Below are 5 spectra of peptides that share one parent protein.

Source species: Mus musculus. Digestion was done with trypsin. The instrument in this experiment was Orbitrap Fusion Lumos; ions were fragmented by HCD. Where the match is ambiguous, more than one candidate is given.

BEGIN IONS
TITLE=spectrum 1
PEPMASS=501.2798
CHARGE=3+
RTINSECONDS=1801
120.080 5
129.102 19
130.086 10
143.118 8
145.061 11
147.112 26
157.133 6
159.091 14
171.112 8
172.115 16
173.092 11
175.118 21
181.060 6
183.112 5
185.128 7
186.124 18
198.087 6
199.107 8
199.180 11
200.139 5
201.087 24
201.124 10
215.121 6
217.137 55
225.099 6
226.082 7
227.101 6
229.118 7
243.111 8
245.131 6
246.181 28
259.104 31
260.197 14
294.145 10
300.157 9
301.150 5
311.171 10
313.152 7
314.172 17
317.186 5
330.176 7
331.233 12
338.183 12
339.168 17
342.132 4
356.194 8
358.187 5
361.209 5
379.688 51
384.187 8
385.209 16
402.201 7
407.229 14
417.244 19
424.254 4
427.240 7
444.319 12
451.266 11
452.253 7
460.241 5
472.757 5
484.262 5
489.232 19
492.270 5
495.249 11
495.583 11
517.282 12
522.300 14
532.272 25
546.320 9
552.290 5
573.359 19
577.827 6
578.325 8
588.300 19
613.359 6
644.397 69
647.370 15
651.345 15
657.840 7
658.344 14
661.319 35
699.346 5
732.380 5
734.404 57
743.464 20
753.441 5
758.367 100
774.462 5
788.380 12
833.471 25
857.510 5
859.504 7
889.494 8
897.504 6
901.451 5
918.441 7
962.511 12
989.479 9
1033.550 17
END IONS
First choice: QNLIAEVSTK(+57.02)DVK
Conf.: fairly confident
Fragment matches: 129.102 = y1-H2O; 130.086 = y1-NH3; 147.112 = y1; 225.099 = b2-H2O; 226.082 = b2-NH3; 243.111 = b2; 246.181 = y2; 300.157 = internal-AEV; 314.172 = internal-IAE; 338.183 = b3-H2O; 339.168 = b3-NH3; 356.194 = b3; 361.209 = y3; 384.187 = internal-TK(+57.02)D-H2O; 402.201 = internal-TK(+57.02)D; 417.244 = y7++; 451.266 = b4-H2O; 452.253 = b4-NH3; 472.757 = y8-H2O++; 489.232 = internal-STK(+57.02)D; 517.282 = y9++; 522.300 = b5-H2O; 546.320 = y4; 647.370 = y5; 651.345 = b6-H2O; 734.404 = y6; 833.471 = y7; 962.511 = y8; 1033.550 = y9

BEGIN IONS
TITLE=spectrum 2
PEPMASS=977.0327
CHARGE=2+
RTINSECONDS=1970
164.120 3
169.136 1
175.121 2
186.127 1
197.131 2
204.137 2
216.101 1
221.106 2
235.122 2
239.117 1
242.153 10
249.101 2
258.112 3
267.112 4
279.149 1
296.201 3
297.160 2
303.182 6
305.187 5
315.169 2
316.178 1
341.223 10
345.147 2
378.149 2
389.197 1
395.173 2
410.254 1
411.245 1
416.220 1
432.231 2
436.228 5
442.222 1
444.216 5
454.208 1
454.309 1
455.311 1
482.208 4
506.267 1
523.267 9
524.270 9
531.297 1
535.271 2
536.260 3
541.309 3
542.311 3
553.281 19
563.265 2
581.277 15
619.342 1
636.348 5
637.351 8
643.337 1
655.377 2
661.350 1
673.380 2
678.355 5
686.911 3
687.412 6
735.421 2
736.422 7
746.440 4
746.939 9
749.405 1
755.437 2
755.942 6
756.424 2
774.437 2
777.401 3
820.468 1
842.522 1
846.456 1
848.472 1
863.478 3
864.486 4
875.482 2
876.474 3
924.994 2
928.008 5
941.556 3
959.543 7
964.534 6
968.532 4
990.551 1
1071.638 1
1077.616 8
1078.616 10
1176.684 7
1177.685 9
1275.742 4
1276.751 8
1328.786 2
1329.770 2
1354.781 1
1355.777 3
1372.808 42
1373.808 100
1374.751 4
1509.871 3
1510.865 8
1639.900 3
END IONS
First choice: VSQEHPVVLTK(+57.02)FVEGAR
Conf.: fairly confident
Fragment matches: 175.121 = y1; 258.112 = internal-EGA; 296.201 = internal-PVV; 297.160 = b3-H2O; 303.182 = y3; 315.169 = b3; 345.147 = internal-SQE; 395.173 = internal-QEH; 416.220 = a4; 432.231 = y4; 444.216 = b4; 482.208 = internal-SQEH; 531.297 = y5; 553.281 = a5; 563.265 = b5-H2O; 581.277 = b5; 661.350 = y6-NH3; 678.355 = y6; 686.911 = y12++; 746.440 = y13-H2O++; 746.939 = y13-NH3++; 749.405 = a7; 755.437 = y13++; 777.401 = b7; 846.456 = y7-NH3; 848.472 = a8; 863.478 = y7; 875.482 = y15-NH3++; 876.474 = b8; 964.534 = y8; 968.532 = precursor-NH3++; 1077.616 = y9; 1078.616 = y9 iso1; 1176.684 = y10; 1177.685 = y10 iso1; 1275.742 = y11; 1354.781 = y12-H2O; 1355.777 = y12-NH3; 1372.808 = y12; 1509.871 = y13

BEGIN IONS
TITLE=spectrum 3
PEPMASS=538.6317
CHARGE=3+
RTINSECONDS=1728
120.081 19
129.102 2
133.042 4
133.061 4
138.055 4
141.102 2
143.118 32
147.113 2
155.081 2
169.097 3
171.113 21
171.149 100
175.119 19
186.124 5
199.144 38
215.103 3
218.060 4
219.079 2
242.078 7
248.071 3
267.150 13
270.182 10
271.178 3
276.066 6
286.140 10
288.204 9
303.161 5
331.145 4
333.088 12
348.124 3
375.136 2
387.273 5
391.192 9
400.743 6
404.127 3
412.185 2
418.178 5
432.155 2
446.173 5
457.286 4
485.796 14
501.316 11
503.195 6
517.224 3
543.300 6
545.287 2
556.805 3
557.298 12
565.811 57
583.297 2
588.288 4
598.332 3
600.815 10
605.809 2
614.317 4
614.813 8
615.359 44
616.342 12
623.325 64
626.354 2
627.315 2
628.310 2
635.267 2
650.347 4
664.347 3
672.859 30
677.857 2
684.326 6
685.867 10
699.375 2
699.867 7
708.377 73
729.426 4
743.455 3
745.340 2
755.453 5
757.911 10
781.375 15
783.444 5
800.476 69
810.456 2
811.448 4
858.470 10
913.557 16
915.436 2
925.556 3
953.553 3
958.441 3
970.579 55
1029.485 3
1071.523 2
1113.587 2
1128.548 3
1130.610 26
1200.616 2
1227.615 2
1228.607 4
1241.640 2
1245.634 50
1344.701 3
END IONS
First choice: VVAVDC(+57.02)GIK(+57.02)NNVIR
Conf.: fairly confident
Fragment matches: 133.042 = immonium C(cam); 143.118 = internal-VA-CO; 171.113 = internal-VA; 171.149 = a2; 175.119 = y1; 199.144 = b2; 215.103 = internal-VD; 218.060 = internal-C(+57.02)G; 248.071 = internal-DC(+57.02)-CO; 270.182 = b3; 271.178 = y2-NH3; 276.066 = internal-DC(+57.02); 286.140 = internal-AVD; 288.204 = y2; 331.145 = internal-C(+57.02)GI; 333.088 = internal-DC(+57.02)G; 375.136 = internal-VDC(+57.02); 387.273 = y3; 400.743 = y6++; 432.155 = internal-VDC(+57.02)G; 446.173 = internal-AVDC(+57.02); 457.286 = y7++; 485.796 = y8++; 501.316 = y4; 557.298 = b10++; 565.811 = y9++; 598.332 = y5-NH3; 605.809 = b11-NH3++; 614.317 = b11++; 614.813 = y10-NH3++; 615.359 = y5; 623.325 = y10++; 664.347 = y11-NH3++; 672.859 = y11++; 699.375 = y12-H2O++; 699.867 = y12-NH3++; 708.377 = y12++; 757.911 = y13++; 783.444 = y6-NH3; 800.476 = y6; 913.557 = y7; 953.553 = y8-NH3; 970.579 = y8; 1113.587 = b10; 1130.610 = y9; 1227.615 = b11; 1228.607 = y10-NH3; 1245.634 = y10; 1344.701 = y11

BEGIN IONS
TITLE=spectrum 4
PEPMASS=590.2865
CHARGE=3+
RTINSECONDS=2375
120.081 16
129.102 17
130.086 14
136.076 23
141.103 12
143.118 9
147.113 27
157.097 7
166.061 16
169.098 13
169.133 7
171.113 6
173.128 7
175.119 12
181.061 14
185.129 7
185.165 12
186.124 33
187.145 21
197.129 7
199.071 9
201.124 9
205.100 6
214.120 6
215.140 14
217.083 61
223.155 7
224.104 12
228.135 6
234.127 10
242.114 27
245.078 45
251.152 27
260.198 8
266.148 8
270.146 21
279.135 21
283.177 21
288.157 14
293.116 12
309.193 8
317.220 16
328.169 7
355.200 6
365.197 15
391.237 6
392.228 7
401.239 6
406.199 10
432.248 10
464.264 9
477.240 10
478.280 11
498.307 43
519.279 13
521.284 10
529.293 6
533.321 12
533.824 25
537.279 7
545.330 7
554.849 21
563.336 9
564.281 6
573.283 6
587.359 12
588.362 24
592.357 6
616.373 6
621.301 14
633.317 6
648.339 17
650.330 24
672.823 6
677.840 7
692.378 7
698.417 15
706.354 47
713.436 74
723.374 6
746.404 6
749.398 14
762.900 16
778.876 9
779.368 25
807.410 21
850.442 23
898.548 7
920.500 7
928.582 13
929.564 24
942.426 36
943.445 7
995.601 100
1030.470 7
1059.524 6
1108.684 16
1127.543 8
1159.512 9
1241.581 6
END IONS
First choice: DELGLNK(+57.02)YMESDGIK
Conf.: fairly confident
Fragment matches: 129.102 = y1-H2O; 130.086 = y1-NH3; 136.076 = immonium Y; 147.113 = y1; 217.083 = a2; 245.078 = b2; 260.198 = y2; 317.220 = y3; 432.248 = y4; 519.279 = y5; 564.281 = y9++; 621.301 = y10++; 677.840 = y11++; 706.354 = y12++; 762.900 = y13++; 779.368 = y7; 942.426 = y8; 1127.543 = y9; 1241.581 = y10

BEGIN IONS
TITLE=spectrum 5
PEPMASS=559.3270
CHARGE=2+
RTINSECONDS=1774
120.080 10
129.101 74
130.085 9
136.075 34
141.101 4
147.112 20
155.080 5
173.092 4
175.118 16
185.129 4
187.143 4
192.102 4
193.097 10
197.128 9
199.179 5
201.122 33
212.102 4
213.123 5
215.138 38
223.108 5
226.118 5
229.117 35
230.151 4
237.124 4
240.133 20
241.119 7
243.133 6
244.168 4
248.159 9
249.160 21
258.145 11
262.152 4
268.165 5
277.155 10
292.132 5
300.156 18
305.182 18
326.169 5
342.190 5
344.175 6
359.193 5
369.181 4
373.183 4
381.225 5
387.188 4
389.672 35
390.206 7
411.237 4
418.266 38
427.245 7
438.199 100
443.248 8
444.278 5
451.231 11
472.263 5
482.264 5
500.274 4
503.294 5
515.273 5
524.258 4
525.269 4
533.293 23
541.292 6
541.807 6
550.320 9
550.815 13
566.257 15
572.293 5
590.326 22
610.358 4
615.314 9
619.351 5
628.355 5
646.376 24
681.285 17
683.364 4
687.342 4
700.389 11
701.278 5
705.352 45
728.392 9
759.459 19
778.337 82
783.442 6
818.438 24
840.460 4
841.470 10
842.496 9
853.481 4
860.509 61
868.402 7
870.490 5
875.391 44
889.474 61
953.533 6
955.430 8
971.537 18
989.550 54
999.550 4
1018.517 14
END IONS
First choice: KETLIDLGTK
Conf.: confident
Fragment matches: 129.101 = y1-H2O; 130.085 = y1-NH3; 147.112 = y1; 230.151 = a2; 240.133 = b2-H2O; 241.119 = b2-NH3; 248.159 = y2; 258.145 = b2; 305.182 = y3; 359.193 = b3; 387.188 = internal-DLGT; 418.266 = y4; 443.248 = internal-TLID; 533.293 = y5; 550.320 = precursor-H2O++; 550.815 = precursor-NH3++; 646.376 = y6; 683.364 = b6-NH3; 700.389 = b6; 759.459 = y7; 842.496 = y8-H2O; 860.509 = y8; 870.490 = b8; 953.533 = b9-H2O; 971.537 = b9; 989.550 = y9

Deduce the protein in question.
Carbamoyl-phosphate synthase [ammonia], mitochondrial (Cps1, Q8C196).

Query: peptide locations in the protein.
DELGLNKYMESDGIK (113-127), QNLIAEVSTKDVK (198-210), VVAVDCGIKNNVIR (220-233), KETLIDLGTK (603-612), VSQEHPVVLTKFVEGAR (1158-1174).

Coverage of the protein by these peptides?
Residue count: 69 covered of 1500 total (5%).